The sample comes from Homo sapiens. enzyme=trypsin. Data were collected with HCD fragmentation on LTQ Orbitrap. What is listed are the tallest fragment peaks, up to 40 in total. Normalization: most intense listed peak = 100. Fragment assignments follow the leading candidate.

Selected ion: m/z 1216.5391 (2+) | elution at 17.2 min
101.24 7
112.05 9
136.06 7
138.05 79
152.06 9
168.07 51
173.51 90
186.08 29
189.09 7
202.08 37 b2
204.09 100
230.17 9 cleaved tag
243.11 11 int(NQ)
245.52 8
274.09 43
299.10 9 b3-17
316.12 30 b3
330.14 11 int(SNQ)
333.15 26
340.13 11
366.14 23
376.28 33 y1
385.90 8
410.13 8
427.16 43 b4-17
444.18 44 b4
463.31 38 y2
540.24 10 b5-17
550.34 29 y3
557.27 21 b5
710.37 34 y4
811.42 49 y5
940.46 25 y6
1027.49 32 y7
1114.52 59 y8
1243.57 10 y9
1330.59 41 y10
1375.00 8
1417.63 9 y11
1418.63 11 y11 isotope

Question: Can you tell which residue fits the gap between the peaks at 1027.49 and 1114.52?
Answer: The gap is 87.03, which matches serine (S), residue mass 87.03.

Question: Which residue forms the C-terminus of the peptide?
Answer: K, lysine.

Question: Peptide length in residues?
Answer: The peptide has 21 residues.

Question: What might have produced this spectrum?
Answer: NSNQLGGNTESSESSETC(cam)SSK(tmt)
Certainty: confident

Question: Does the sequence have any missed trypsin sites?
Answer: The peptide contains none.